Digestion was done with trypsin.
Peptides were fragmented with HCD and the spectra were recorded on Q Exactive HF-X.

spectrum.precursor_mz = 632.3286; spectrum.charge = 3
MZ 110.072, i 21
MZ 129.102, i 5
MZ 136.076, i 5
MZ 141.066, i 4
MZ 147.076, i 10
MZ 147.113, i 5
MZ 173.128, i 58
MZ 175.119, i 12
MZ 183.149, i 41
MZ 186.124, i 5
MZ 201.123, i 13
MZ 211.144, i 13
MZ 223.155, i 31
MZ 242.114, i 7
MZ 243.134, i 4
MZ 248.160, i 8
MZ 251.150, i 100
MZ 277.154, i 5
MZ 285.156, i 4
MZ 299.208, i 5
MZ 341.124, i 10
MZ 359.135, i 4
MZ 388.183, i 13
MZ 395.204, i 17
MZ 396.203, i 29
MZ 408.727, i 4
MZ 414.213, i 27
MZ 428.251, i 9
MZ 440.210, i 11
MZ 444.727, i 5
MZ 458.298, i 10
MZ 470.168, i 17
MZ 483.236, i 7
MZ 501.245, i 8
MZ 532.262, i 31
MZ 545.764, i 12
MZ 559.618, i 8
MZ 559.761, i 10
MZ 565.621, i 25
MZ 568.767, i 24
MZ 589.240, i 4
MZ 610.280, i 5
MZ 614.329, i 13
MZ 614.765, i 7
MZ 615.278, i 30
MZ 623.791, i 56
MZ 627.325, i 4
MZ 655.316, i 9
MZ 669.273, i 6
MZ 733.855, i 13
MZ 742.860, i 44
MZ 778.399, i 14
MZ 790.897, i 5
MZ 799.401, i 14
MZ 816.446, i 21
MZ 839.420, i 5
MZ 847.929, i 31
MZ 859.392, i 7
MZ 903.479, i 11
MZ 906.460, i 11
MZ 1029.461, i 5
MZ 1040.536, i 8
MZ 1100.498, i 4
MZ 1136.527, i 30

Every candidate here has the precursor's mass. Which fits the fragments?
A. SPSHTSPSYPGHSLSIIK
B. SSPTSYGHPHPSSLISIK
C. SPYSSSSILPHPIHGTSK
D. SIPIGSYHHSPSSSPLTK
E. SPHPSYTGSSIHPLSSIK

Best fit: D
A count of matched b and y ions gives 1 for A, 1 for B, 1 for C, 11 for D and 1 for E.

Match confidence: 99%
What each peak is: immonium H 110.072, y1-H2O+ 129.102, immonium Y 136.076, y1+ 147.113, a2+ 173.128, b2+ 201.123, y2+ 248.160, y8++ 408.727, y4+ 458.298, y16+++ 565.621, PIGSYH internal 655.316, y14-H2O++ 733.855, y14++ 742.860, y15++ 799.401, y8+ 816.446, y16-NH3++ 839.420, y16++ 847.929, y9+ 903.479, y10+ 1040.536